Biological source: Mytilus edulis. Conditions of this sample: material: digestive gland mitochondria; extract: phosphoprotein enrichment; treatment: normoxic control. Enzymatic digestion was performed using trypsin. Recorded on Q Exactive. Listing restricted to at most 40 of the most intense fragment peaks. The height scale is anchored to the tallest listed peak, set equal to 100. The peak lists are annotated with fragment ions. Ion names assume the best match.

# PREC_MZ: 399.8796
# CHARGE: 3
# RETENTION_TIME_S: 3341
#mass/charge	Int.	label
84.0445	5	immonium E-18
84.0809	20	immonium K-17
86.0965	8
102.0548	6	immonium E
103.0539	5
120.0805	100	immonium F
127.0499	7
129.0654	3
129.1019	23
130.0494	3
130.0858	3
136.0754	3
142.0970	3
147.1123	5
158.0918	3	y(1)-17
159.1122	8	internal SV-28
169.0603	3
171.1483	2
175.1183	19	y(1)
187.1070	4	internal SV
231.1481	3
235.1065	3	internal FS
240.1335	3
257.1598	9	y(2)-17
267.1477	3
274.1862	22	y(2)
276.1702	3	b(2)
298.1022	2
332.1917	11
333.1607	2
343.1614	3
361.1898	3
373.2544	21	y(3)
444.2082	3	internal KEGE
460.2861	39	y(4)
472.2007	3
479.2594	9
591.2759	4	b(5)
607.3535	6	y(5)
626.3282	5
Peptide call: FKEGEFSVVR
Probability correct: 0.99
Modifications: none
Elemental formula: C55H84N14O16
Explained intensity: 71%
Bond coverage: 6 of 9
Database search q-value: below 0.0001
Species: Mytilus edulis
Measured neutral mass: 1196.617 Da
Order not shown by the fragments: F1-K2, E3-E5